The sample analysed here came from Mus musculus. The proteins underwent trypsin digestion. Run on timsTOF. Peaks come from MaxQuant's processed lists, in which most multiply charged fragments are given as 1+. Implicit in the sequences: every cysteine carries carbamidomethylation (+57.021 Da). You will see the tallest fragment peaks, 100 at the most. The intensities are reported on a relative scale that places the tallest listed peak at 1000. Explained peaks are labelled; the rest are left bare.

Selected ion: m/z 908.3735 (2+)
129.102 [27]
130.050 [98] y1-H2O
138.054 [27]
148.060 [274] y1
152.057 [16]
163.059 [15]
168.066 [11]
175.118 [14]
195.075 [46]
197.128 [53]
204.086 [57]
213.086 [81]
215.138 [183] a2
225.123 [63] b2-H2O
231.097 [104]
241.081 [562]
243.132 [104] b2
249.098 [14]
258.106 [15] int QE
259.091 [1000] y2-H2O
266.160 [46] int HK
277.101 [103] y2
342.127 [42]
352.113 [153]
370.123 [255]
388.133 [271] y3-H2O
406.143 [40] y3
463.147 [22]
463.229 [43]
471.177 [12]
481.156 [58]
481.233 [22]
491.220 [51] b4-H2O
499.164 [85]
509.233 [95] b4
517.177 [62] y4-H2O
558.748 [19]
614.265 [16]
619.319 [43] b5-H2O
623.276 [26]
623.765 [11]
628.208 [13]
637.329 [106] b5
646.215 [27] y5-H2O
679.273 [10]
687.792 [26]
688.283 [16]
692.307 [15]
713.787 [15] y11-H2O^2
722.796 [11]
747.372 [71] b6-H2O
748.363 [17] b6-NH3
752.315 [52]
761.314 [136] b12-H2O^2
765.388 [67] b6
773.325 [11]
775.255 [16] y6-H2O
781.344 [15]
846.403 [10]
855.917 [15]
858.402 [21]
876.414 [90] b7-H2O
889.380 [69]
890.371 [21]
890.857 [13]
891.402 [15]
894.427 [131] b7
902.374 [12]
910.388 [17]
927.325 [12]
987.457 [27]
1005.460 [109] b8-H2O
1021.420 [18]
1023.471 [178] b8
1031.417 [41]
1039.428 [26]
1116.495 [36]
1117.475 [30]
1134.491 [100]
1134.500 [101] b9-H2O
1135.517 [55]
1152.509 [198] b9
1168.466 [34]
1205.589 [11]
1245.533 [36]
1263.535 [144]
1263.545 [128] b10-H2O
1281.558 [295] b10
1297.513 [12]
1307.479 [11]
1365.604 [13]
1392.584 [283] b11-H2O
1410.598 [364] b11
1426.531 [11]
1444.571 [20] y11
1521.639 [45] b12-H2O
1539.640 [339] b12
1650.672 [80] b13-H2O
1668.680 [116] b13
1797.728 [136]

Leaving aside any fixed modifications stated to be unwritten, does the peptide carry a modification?
None.

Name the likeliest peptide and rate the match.
ELEHKQEEEEEEEE, probability 99%